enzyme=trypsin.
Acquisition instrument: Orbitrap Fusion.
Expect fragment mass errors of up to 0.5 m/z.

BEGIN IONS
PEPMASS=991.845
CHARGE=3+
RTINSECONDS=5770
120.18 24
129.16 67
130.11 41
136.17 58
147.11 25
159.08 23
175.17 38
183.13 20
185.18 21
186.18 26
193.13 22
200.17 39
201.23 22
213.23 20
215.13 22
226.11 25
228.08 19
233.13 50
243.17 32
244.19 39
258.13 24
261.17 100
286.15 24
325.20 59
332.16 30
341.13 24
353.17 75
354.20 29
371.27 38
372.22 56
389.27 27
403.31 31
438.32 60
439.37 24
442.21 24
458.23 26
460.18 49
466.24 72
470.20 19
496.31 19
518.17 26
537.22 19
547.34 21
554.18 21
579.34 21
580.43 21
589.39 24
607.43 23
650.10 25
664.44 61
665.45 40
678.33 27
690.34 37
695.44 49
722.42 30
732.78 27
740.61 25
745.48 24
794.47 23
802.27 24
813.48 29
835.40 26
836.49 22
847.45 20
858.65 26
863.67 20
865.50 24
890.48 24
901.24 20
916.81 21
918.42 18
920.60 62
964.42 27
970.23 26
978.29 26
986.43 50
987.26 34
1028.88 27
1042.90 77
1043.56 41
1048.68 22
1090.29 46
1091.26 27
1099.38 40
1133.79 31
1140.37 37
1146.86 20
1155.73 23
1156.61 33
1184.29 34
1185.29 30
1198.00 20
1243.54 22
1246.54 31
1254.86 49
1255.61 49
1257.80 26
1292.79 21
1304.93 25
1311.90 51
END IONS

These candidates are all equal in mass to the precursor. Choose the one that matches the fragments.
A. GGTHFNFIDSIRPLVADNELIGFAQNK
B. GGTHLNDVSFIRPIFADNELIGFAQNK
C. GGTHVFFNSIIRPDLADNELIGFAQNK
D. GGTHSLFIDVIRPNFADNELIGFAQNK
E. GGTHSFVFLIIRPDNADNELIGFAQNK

Answer: B
A count of matched b and y ions gives 18 for A, 29 for B, 20 for C, 20 for D and 19 for E.

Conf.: 99%
Marked peaks: y(1) at 147.11, y(2) at 261.17, y(3) at 389.27, y(4) at 460.18, y(5) at 607.43, y(6) at 664.44, y(8) at 890.48, y(10) at 1133.79, y(20)^2+ at 1140.37, y(22)^2+ at 1254.86, b(4) at 353.17, b(5) at 466.24, b(6) at 580.43, b(8) at 794.47, b(16)^2+ at 863.67, b(18)^2+ at 978.29, b(19)^2+ at 1042.90, b(20)^2+ at 1099.38, b(21)^2+ at 1155.73, b(22)^2+ at 1184.29, b(23)^2+ at 1257.80, y(1)-H2O at 129.16, y(2)-H2O at 243.17, y(3)-H2O at 371.27, y(4)-H2O at 442.21, b(7)-NH3 at 678.33, b(14)-H2O^2+ at 745.48, b(7) or b(19)^3+ at 695.44, F immonium at 120.18